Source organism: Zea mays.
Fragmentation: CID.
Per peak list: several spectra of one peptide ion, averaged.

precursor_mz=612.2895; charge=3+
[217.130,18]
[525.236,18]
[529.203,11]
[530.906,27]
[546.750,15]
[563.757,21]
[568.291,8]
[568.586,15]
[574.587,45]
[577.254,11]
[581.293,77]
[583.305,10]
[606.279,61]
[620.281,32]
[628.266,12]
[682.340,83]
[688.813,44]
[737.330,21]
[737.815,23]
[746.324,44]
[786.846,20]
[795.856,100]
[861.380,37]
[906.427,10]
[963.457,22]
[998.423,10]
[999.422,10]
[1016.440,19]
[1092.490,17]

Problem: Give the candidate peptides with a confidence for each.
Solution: LMVDHFEGSHTGSVYR (0.99)

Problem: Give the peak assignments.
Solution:
y5+	581.293
y6+	682.340
y8+	906.427
y9+	963.457
y10+	1092.490
y10++	546.750
y11++	620.281
y12++	688.813
y13++	746.324
y14++	795.856
y14+++	530.906
y15++	861.380
y15+++	574.587
b9+	1016.440
b10++	577.254
y13-H2O++	737.330
y13-NH3++	737.815
y14-H2O++	786.846
b9-H2O+	998.423
a2+	217.130
precursor-H2O+++	606.279
int. DHFE	529.203
b9-H2O+ isotope	999.422